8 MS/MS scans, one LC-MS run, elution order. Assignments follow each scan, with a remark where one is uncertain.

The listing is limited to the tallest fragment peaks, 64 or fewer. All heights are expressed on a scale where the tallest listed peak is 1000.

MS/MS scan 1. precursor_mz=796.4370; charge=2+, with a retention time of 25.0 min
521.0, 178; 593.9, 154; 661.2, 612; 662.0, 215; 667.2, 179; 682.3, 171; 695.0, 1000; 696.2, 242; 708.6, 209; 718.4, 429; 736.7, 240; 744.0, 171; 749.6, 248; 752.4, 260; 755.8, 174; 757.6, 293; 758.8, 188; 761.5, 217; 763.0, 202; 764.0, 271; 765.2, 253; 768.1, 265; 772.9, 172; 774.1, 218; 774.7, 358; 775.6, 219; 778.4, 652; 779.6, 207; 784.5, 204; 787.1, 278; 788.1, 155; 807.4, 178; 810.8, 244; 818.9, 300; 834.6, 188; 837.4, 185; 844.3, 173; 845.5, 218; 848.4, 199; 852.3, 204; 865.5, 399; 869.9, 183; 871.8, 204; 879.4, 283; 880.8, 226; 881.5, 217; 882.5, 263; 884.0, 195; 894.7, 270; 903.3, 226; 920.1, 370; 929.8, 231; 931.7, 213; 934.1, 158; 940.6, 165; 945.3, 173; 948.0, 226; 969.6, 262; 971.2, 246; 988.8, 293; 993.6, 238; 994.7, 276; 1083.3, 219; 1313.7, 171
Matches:
* AEGINLQFGQKVMR as its M+1 isotope, probability 65%
* another sequence or form, probability 35%
Ion assignments:
521.0, 178 (?); 593.9, 154 (?); 661.2, 612 (y5); 662.0, 215 (y5 isotope); 667.2, 179 (?); 682.3, 171 (?); 695.0, 1000 (?); 696.2, 242 (?); 708.6, 209 (?); 718.4, 429 (y6); 736.7, 240 (?); 744.0, 171 (?); 749.6, 248 (?); 752.4, 260 (?); 755.8, 174 (?); 757.6, 293 (?); 758.8, 188 (?); 761.5, 217 (?); 763.0, 202 (?); 764.0, 271 (?); 765.2, 253 (?); 768.1, 265 (?); 772.9, 172 (?); 774.1, 218 (?); 774.7, 358 (?); 775.6, 219 (?); 778.4, 652 (?); 779.6, 207 (?); 784.5, 204 (?); 787.1, 278 (precursor-H2O 2+); 788.1, 155 (?); 807.4, 178 (?); 810.8, 244 (?); 818.9, 300 (?); 834.6, 188 (?); 837.4, 185 (?); 844.3, 173 (?); 845.5, 218 (?); 848.4, 199 (y7-NH3); 852.3, 204 (?); 865.5, 399 (y7); 869.9, 183 (?); 871.8, 204 (?); 879.4, 283 (?); 880.8, 226 (?); 881.5, 217 (?); 882.5, 263 (?); 884.0, 195 (?); 894.7, 270 (?); 903.3, 226 (?); 920.1, 370 (?); 929.8, 231 (?); 931.7, 213 (?); 934.1, 158 (?); 940.6, 165 (?); 945.3, 173 (?); 948.0, 226 (?); 969.6, 262 (?); 971.2, 246 (?); 988.8, 293 (?); 993.6, 238 (y8); 994.7, 276 (?); 1083.3, 219 (?); 1313.7, 171 (?)

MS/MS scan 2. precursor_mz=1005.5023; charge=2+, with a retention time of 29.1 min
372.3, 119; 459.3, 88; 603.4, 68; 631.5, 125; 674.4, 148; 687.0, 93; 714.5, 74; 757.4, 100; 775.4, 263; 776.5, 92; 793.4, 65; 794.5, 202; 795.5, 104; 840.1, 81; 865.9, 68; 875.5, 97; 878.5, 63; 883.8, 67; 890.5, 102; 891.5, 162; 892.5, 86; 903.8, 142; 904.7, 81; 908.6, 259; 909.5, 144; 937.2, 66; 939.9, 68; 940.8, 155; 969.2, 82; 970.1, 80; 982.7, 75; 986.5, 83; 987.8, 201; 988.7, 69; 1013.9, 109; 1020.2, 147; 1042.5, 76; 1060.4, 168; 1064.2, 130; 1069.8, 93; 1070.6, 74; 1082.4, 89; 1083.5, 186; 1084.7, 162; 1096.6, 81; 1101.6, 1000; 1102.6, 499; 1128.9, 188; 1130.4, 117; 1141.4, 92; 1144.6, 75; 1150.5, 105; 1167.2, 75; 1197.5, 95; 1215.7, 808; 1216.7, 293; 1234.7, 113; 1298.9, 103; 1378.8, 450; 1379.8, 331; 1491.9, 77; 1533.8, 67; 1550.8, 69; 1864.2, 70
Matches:
* FLEQLYNPTQTSQSPQK as its M+1 isotope, probability 85%
* another sequence or form, probability 15%
Backbone bonds with an ion: 8 of 16
Protein's organism: Mesomycoplasma hyopneumoniae
Ion assignments:
372.3, 119 (y3); 459.3, 88 (y4); 603.4, 68 (a5); 631.5, 125 (b5); 674.4, 148 (y6); 687.0, 93 (?); 714.5, 74 (?); 757.4, 100 (y7-H2O); 775.4, 263 (y7); 776.5, 92 (?); 793.4, 65 (?); 794.5, 202 (b6); 795.5, 104 (b6 isotope); 840.1, 81 (?); 865.9, 68 (?); 875.5, 97 (?); 878.5, 63 (?); 883.8, 67 (?); 890.5, 102 (b7-H2O); 891.5, 162 (b7-NH3); 892.5, 86 (b7-NH3 isotope); 903.8, 142 (?); 904.7, 81 (?); 908.6, 259 (b7); 909.5, 144 (b7 isotope); 937.2, 66 (?); 939.9, 68 (?); 940.8, 155 (?); 969.2, 82 (?); 970.1, 80 (?); 982.7, 75 (?); 986.5, 83 (y9-H2O); 987.8, 201 (?); 988.7, 69 (?); 1013.9, 109 (?); 1020.2, 147 (?); 1042.5, 76 (?); 1060.4, 168 (?); 1064.2, 130 (?); 1069.8, 93 (?); 1070.6, 74 (?); 1082.4, 89 (?); 1083.5, 186 (?); 1084.7, 162 (?); 1096.6, 81 (?); 1101.6, 1000 (y10); 1102.6, 499 (y10 isotope); 1128.9, 188 (?); 1130.4, 117 (?); 1141.4, 92 (?); 1144.6, 75 (?); 1150.5, 105 (?); 1167.2, 75 (?); 1197.5, 95 (?); 1215.7, 808 (y11); 1216.7, 293 (?); 1234.7, 113 (b10); 1298.9, 103 (?); 1378.8, 450 (y12); 1379.8, 331 (y12 isotope); 1491.9, 77 (y13); 1533.8, 67 (b13-NH3); 1550.8, 69 (b13); 1864.2, 70 (?)

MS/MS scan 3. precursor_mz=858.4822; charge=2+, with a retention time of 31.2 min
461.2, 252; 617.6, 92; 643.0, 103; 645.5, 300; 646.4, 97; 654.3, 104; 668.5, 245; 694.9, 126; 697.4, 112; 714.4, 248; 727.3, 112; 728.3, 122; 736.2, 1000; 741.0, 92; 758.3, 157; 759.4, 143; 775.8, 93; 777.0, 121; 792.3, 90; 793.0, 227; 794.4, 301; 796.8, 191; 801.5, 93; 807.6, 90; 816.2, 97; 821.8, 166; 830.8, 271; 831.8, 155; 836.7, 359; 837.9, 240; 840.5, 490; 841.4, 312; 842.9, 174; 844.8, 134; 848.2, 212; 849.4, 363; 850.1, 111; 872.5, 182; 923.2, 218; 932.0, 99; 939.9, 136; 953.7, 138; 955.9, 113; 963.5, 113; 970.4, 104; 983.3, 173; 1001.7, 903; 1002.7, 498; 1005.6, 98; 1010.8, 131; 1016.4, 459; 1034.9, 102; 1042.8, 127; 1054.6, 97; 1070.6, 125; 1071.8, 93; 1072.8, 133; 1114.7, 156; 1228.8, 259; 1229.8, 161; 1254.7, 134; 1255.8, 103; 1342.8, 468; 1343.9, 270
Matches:
* MLKNNIENLAINSLK as its M+1 isotope, probability 98%
Backbone bonds with an ion: 9 of 14
Protein's organism: Mesomycoplasma hyopneumoniae
Ion assignments:
461.2, 252 (y4); 617.6, 92 (?); 643.0, 103 (?); 645.5, 300 (y6); 646.4, 97 (y6 isotope); 654.3, 104 (?); 668.5, 245 (?); 694.9, 126 (?); 697.4, 112 (b6-NH3); 714.4, 248 (b6); 727.3, 112 (?); 728.3, 122 (?); 736.2, 1000 (y13 2+); 741.0, 92 (?); 758.3, 157 (y7); 759.4, 143 (?); 775.8, 93 (?); 777.0, 121 (?); 792.3, 90 (?); 793.0, 227 (?); 794.4, 301 (?); 796.8, 191 (?); 801.5, 93 (?); 807.6, 90 (?); 816.2, 97 (?); 821.8, 166 (?); 830.8, 271 (?); 831.8, 155 (?); 836.7, 359 (?); 837.9, 240 (?); 840.5, 490 (?); 841.4, 312 (?); 842.9, 174 (?); 844.8, 134 (?); 848.2, 212 (?); 849.4, 363 (precursor-H2O 2+); 850.1, 111 (?); 872.5, 182 (y8); 923.2, 218 (?); 932.0, 99 (?); 939.9, 136 (?); 953.7, 138 (?); 955.9, 113 (?); 963.5, 113 (?); 970.4, 104 (?); 983.3, 173 (?); 1001.7, 903 (y9); 1002.7, 498 (y9 isotope); 1005.6, 98 (?); 1010.8, 131 (?); 1016.4, 459 (?); 1034.9, 102 (?); 1042.8, 127 (?); 1054.6, 97 (?); 1070.6, 125 (b9); 1071.8, 93 (b9 isotope); 1072.8, 133 (?); 1114.7, 156 (y10); 1228.8, 259 (y11); 1229.8, 161 (y11 isotope); 1254.7, 134 (b11); 1255.8, 103 (b11 isotope); 1342.8, 468 (y12); 1343.9, 270 (y12 isotope)

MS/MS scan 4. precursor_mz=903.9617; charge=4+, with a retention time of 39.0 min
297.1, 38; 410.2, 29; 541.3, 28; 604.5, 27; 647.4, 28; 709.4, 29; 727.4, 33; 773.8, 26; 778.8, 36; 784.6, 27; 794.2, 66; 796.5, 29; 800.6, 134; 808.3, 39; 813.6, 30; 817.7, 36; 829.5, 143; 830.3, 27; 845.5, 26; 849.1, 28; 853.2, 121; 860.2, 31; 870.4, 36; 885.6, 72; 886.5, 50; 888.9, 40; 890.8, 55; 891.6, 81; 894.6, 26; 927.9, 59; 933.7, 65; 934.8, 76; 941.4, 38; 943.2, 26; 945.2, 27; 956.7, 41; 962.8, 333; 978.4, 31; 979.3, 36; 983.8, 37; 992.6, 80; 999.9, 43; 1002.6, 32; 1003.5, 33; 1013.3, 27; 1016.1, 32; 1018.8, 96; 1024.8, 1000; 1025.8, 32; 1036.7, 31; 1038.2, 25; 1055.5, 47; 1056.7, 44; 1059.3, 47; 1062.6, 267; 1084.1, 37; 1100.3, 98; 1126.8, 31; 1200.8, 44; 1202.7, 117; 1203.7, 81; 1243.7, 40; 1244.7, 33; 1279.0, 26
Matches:
* EGQLIWSQLASPQM(+15.99)ASPEPEKTKLEITEEGLR as its M+1 isotope, probability 50%
* EGQLIWSQ(+0.98)LASPQM(+15.99)ASPEPEKTKLEITEEGLR, probability 25%
* EGQLIWSQLASPQ(+0.98)M(+15.99)ASPEPEKTKLEITEEGLR, probability 15%
Protein's organism: Mesomycoplasma hyopneumoniae
Ion assignments, assuming the first:
297.1, 38 (b3-H2O); 410.2, 29 (b4-H2O); 541.3, 28 (b5); 604.5, 27 (?); 647.4, 28 (?); 709.4, 29 (?); 727.4, 33 (b6); 773.8, 26 (?); 778.8, 36 (?); 784.6, 27 (?); 794.2, 66 (?); 796.5, 29 (?); 800.6, 134 (y21 3+); 808.3, 39 (?); 813.6, 30 (?); 817.7, 36 (?); 829.5, 143 (y22 3+); 830.3, 27 (?); 845.5, 26 (?); 849.1, 28 (?); 853.2, 121 (y23 3+); 860.2, 31 (?); 870.4, 36 (?); 885.6, 72 (?); 886.5, 50 (?); 888.9, 40 (?); 890.8, 55 (?); 891.6, 81 (?); 894.6, 26 (?); 927.9, 59 (?); 933.7, 65 (?); 934.8, 76 (?); 941.4, 38 (?); 943.2, 26 (?); 945.2, 27 (?); 956.7, 41 (?); 962.8, 333 (y26 3+); 978.4, 31 (?); 979.3, 36 (?); 983.8, 37 (?); 992.6, 80 (?); 999.9, 43 (?); 1002.6, 32 (?); 1003.5, 33 (?); 1013.3, 27 (?); 1016.1, 32 (?); 1018.8, 96 (?); 1024.8, 1000 (y27 3+); 1025.8, 32 (?); 1036.7, 31 (?); 1038.2, 25 (?); 1055.5, 47 (b9); 1056.7, 44 (?); 1059.3, 47 (?); 1062.6, 267 (y28 3+); 1084.1, 37 (?); 1100.3, 98 (y29 3+); 1126.8, 31 (b10); 1200.8, 44 (?); 1202.7, 117 (?); 1203.7, 81 (?); 1243.7, 40 (y22 2+); 1244.7, 33 (?); 1279.0, 26 (?)

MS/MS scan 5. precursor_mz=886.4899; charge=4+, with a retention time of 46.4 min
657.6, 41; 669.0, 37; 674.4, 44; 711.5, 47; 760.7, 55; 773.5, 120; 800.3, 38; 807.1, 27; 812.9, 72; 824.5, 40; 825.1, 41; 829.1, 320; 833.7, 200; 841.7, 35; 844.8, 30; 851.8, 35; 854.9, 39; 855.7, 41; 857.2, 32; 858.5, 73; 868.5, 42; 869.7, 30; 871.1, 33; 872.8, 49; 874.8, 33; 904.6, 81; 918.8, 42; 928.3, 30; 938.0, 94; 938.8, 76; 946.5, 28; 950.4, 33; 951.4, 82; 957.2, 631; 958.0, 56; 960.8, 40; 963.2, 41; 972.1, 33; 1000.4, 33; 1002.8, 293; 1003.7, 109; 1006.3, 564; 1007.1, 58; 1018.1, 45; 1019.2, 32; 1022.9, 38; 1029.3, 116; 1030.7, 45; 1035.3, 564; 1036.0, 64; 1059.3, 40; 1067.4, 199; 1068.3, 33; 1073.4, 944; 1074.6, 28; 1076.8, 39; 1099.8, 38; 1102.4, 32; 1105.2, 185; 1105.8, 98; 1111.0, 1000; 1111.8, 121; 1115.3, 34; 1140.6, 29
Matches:
* LVINSFGTFQGVFKPASSSFNPLTKTQITVN(+0.98)AK, probability 35%
* LVINSFGTFQGVFKPASSSFNPLTKTQ(+0.98)ITVNAK, probability 25%
* LVINSFGTFQGVFKPASSSFNPLTKTQITVNAK as its M+1 isotope, probability 15%
* LVINSFGTFQGVFKPASSSFN(+0.98)PLTKTQITVNAK, probability 5%
* another sequence or form, probability 20%
Ion assignments, assuming the first:
657.6, 41 (?); 669.0, 37 (?); 674.4, 44 (b6); 711.5, 47 (?); 760.7, 55 (?); 773.5, 120 (?); 800.3, 38 (?); 807.1, 27 (?); 812.9, 72 (?); 824.5, 40 (?); 825.1, 41 (?); 829.1, 320 (?); 833.7, 200 (?); 841.7, 35 (?); 844.8, 30 (?); 851.8, 35 (?); 854.9, 39 (?); 855.7, 41 (?); 857.2, 32 (?); 858.5, 73 (?); 868.5, 42 (?); 869.7, 30 (?); 871.1, 33 (?); 872.8, 49 (?); 874.8, 33 (?); 904.6, 81 (y25 3+); 918.8, 42 (?); 928.3, 30 (?); 938.0, 94 (?); 938.8, 76 (?); 946.5, 28 (?); 950.4, 33 (?); 951.4, 82 (?); 957.2, 631 (y27 3+); 958.0, 56 (?); 960.8, 40 (?); 963.2, 41 (?); 972.1, 33 (?); 1000.4, 33 (?); 1002.8, 293 (y19 2+); 1003.7, 109 (?); 1006.3, 564 (y28 3+); 1007.1, 58 (?); 1018.1, 45 (?); 1019.2, 32 (?); 1022.9, 38 (?); 1029.3, 116 (?); 1030.7, 45 (?); 1035.3, 564 (y29 3+); 1036.0, 64 (?); 1059.3, 40 (?); 1067.4, 199 (y20 2+); 1068.3, 33 (?); 1073.4, 944 (y30 3+); 1074.6, 28 (?); 1076.8, 39 (?); 1099.8, 38 (?); 1102.4, 32 (?); 1105.2, 185 (?); 1105.8, 98 (?); 1111.0, 1000 (y31 3+); 1111.8, 121 (?); 1115.3, 34 (?); 1140.6, 29 (?)

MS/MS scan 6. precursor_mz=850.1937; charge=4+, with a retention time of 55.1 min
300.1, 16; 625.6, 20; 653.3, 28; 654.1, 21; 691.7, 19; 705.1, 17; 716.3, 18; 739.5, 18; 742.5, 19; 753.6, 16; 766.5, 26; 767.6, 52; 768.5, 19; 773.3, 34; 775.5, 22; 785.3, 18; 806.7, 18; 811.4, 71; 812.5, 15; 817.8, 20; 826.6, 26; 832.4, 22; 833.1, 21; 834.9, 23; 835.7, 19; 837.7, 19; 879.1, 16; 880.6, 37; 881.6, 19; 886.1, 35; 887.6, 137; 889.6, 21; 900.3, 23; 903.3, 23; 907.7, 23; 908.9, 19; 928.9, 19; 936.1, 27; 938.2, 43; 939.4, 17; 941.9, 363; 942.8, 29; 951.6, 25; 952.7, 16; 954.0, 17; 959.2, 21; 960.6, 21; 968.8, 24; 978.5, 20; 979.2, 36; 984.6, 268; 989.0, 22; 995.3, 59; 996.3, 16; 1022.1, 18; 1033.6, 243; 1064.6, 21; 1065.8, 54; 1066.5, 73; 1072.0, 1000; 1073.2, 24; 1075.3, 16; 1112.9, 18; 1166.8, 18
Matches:
* AIDFQYDLNTARNPEDLDIKLANYFPVLK as its M+1 isotope, probability 55%
* AIDFQ(+0.98)YDLNTARNPEDLDIKLANYFPVLK, probability 10%
* AIDFQYDLN(+0.98)TARNPEDLDIKLANYFPVLK, probability 5%
* AIDFQYDLNTARN(+0.98)PEDLDIKLANYFPVLK, probability 5%
* another sequence or form, probability 25%
Protein's organism: Mesomycoplasma hyopneumoniae
Ion assignments, assuming the first:
300.1, 16 (?); 625.6, 20 (?); 653.3, 28 (?); 654.1, 21 (?); 691.7, 19 (?); 705.1, 17 (?); 716.3, 18 (?); 739.5, 18 (?); 742.5, 19 (?); 753.6, 16 (?); 766.5, 26 (y6); 767.6, 52 (?); 768.5, 19 (?); 773.3, 34 (?); 775.5, 22 (?); 785.3, 18 (?); 806.7, 18 (?); 811.4, 71 (?); 812.5, 15 (?); 817.8, 20 (?); 826.6, 26 (?); 832.4, 22 (?); 833.1, 21 (?); 834.9, 23 (?); 835.7, 19 (?); 837.7, 19 (?); 879.1, 16 (?); 880.6, 37 (y7); 881.6, 19 (y7 isotope); 886.1, 35 (?); 887.6, 137 (y23 3+); 889.6, 21 (y15 2+); 900.3, 23 (?); 903.3, 23 (?); 907.7, 23 (?); 908.9, 19 (?); 928.9, 19 (?); 936.1, 27 (?); 938.2, 43 (y16 2+); 939.4, 17 (?); 941.9, 363 (y24 3+); 942.8, 29 (?); 951.6, 25 (y8); 952.7, 16 (y8 isotope); 954.0, 17 (?); 959.2, 21 (?); 960.6, 21 (?); 968.8, 24 (?); 978.5, 20 (?); 979.2, 36 (?); 984.6, 268 (y25 3+); 989.0, 22 (b17 2+); 995.3, 59 (y17 2+); 996.3, 16 (?); 1022.1, 18 (?); 1033.6, 243 (y26 3+); 1064.6, 21 (?); 1065.8, 54 (?); 1066.5, 73 (?); 1072.0, 1000 (y27 3+); 1073.2, 24 (?); 1075.3, 16 (?); 1112.9, 18 (?); 1166.8, 18 (?)

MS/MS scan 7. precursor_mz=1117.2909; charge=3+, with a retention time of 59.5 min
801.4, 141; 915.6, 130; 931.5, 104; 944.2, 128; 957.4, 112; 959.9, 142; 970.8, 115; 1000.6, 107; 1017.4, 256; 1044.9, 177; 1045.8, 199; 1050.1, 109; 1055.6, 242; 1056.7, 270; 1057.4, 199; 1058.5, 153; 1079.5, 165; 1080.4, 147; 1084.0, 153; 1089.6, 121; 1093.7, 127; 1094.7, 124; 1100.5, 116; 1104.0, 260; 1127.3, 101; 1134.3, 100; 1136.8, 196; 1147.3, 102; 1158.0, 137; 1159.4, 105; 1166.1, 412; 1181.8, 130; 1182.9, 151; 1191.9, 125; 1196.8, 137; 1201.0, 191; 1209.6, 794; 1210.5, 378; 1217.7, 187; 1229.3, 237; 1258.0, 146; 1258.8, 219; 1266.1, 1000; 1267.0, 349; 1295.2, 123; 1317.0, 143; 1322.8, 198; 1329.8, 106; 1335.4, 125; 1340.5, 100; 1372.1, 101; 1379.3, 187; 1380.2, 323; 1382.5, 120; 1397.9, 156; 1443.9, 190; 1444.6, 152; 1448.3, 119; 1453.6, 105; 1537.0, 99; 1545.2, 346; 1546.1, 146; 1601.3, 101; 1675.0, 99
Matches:
* LADYQNLLSAGISDTKIFSELN(+0.98)KIQPLDLK as its M+1 isotope, probability 45%
* LADYQNLLSAGISDTKIFSELNKIQPLDLK as its M+2 isotope, probability 30%
* LADYQNLLSAGISDTKIFSELNKIQ(+0.98)PLDLK as its M+1 isotope, probability 15%
Either deamidation, or the instrument picked a heavier isotope.
Protein's organism: Mesomycoplasma hyopneumoniae
Ion assignments, assuming the first:
801.4, 141 (?); 915.6, 130 (?); 931.5, 104 (b8); 944.2, 128 (?); 957.4, 112 (?); 959.9, 142 (?); 970.8, 115 (?); 1000.6, 107 (?); 1017.4, 256 (?); 1044.9, 177 (?); 1045.8, 199 (y18 2+); 1050.1, 109 (?); 1055.6, 242 (?); 1056.7, 270 (?); 1057.4, 199 (?); 1058.5, 153 (?); 1079.5, 165 (?); 1080.4, 147 (?); 1084.0, 153 (b20 2+); 1089.6, 121 (b10); 1093.7, 127 (?); 1094.7, 124 (?); 1100.5, 116 (?); 1104.0, 260 (?); 1127.3, 101 (?); 1134.3, 100 (?); 1136.8, 196 (?); 1147.3, 102 (?); 1158.0, 137 (?); 1159.4, 105 (?); 1166.1, 412 (y21 2+); 1181.8, 130 (?); 1182.9, 151 (?); 1191.9, 125 (?); 1196.8, 137 (?); 1201.0, 191 (?); 1209.6, 794 (y22 2+); 1210.5, 378 (?); 1217.7, 187 (?); 1229.3, 237 (?); 1258.0, 146 (?); 1258.8, 219 (?); 1266.1, 1000 (y23 2+); 1267.0, 349 (?); 1295.2, 123 (?); 1317.0, 143 (?); 1322.8, 198 (y24 2+); 1329.8, 106 (?); 1335.4, 125 (?); 1340.5, 100 (?); 1372.1, 101 (?); 1379.3, 187 (?); 1380.2, 323 (y25 2+); 1382.5, 120 (?); 1397.9, 156 (?); 1443.9, 190 (y26 2+ or b14-H2O); 1444.6, 152 (?); 1448.3, 119 (?); 1453.6, 105 (?); 1537.0, 99 (?); 1545.2, 346 (b28 2+); 1546.1, 146 (?); 1601.3, 101 (?); 1675.0, 99 (?)

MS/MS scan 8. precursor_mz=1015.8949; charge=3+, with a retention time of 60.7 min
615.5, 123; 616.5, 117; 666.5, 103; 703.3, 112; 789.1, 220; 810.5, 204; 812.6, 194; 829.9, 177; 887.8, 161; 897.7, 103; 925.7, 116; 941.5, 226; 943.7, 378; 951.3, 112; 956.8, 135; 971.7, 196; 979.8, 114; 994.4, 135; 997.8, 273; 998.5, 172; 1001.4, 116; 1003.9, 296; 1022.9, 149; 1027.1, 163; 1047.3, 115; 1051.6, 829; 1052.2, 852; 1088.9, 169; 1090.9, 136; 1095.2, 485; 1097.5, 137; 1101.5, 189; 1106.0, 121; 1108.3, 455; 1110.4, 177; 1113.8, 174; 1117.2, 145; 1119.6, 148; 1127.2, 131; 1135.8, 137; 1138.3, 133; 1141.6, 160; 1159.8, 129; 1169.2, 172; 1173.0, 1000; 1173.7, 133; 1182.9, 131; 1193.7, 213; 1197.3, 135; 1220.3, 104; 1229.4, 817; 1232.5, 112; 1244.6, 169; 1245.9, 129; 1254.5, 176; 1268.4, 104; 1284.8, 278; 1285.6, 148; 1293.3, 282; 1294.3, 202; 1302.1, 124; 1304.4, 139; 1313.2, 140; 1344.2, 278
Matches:
* TGSLTQLEIPLSFPKMEESLLDN(+0.98)IIKK, probability 75%
* TGSLTQLEIPLSFPKMEESLLDNIIKK as its M+1 isotope, probability 10%
Either deamidation, or the instrument picked a heavier isotope.
Protein's organism: Mesomycoplasma hyopneumoniae
Ion assignments, assuming the first:
615.5, 123 (?); 616.5, 117 (?); 666.5, 103 (?); 703.3, 112 (?); 789.1, 220 (?); 810.5, 204 (?); 812.6, 194 (?); 829.9, 177 (?); 887.8, 161 (?); 897.7, 103 (?); 925.7, 116 (?); 941.5, 226 (?); 943.7, 378 (b9); 951.3, 112 (?); 956.8, 135 (?); 971.7, 196 (?); 979.8, 114 (?); 994.4, 135 (?); 997.8, 273 (?); 998.5, 172 (?); 1001.4, 116 (?); 1003.9, 296 (y17 2+); 1022.9, 149 (?); 1027.1, 163 (?); 1047.3, 115 (?); 1051.6, 829 (?); 1052.2, 852 (y18 2+); 1088.9, 169 (?); 1090.9, 136 (?); 1095.2, 485 (?); 1097.5, 137 (?); 1101.5, 189 (b20 2+); 1106.0, 121 (?); 1108.3, 455 (y19 2+); 1110.4, 177 (?); 1113.8, 174 (?); 1117.2, 145 (?); 1119.6, 148 (?); 1127.2, 131 (?); 1135.8, 137 (?); 1138.3, 133 (?); 1141.6, 160 (?); 1159.8, 129 (?); 1169.2, 172 (?); 1173.0, 1000 (y20 2+); 1173.7, 133 (y10); 1182.9, 131 (?); 1193.7, 213 (?); 1197.3, 135 (?); 1220.3, 104 (?); 1229.4, 817 (y21 2+); 1232.5, 112 (?); 1244.6, 169 (?); 1245.9, 129 (?); 1254.5, 176 (?); 1268.4, 104 (?); 1284.8, 278 (?); 1285.6, 148 (?); 1293.3, 282 (?); 1294.3, 202 (?); 1302.1, 124 (?); 1304.4, 139 (?); 1313.2, 140 (?); 1344.2, 278 (y23 2+)

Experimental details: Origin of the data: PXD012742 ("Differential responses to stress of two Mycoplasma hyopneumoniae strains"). The study's record names Mesomycoplasma hyopneumoniae J and Mesomycoplasma hyopneumoniae 7448. The study compares proteome responses to heat and oxidative stress between a pathogenic (7448) and a non-pathogenic (J) strain of Mycoplasma hyopneumoniae. Cultures of each strain were grown under control or stress conditions, with biological replicates each analysed twice by LC-MS/MS. Protein extracts TCA-acetone precipitated, urea solubilised, reduced, alkylated, trypsin digested, HLB desalted; nanoLC on PepMap C18 with Orbitrap Elite data-dependent top-15 MS/MS, two technical replicates per biological replicate. The digest was prepared with trypsin. Measured on LTQ Orbitrap Elite (CID). MS2 resolution: low (0.5 m/z tolerance).